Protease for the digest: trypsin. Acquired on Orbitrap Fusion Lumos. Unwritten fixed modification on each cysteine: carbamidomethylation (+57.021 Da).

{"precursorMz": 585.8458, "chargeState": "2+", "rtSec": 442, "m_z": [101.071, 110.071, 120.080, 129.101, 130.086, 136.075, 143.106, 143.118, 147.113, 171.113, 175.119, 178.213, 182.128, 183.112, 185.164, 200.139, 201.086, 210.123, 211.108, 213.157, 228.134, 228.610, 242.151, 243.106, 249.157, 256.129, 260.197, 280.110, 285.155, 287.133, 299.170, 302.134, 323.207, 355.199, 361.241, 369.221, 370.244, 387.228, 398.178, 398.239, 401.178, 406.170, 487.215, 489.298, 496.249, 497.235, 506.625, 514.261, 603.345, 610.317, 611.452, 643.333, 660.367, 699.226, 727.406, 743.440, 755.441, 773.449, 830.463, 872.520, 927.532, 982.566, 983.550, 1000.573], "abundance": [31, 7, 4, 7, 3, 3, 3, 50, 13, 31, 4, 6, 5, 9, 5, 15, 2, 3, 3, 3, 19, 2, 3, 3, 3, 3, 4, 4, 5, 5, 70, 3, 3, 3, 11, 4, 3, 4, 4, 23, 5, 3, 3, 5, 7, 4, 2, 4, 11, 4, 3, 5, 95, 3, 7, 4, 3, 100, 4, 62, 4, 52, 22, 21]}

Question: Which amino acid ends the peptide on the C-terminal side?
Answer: Residue: lysine (K).

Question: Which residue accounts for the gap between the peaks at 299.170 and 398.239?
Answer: Peak-to-peak difference 99.069; matches valine (V), residue mass 99.068.

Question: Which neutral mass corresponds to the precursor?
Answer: 1169.677 Da, obtained as 2 × (m/z − 1.00728).

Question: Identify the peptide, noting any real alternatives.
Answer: AVQVIGNQTLK
Chance of being right: 0.99
Not ruled out: -

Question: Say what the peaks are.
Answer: 147.113 y1; 260.197 y2; 361.241 y3; 489.298 y4; 603.345 y5; 660.367 y6; 773.449 y7; 387.228 y7^2; 872.520 y8; 1000.573 y9; 171.113 b2; 299.170 b3; 398.239 b4; 129.101 y1-H2O; 130.086 y1-NH3; 643.333 y6-NH3; 755.441 y7-H2O; 982.566 y9-H2O; 983.550 y9-NH3; 143.118 a2; 370.244 a4; 200.139 int. VQ-CO; 228.134 int. VQ; 243.106 int. NQ; 285.155 int. IGN; 401.178 int. GNQT; 101.071 imm(Q)

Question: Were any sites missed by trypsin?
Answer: None were missed.

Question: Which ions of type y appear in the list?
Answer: y1, y2, y3, y4, y5, y6, y7, y8 and y9.

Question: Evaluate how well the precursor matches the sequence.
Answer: The deviation from the calculated m/z of 585.8457 is +0.2 ppm.

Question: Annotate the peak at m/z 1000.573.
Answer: m/z 1000.573 represents y9, namely the last 9 residues (QVIGNQTLK), charge 1+.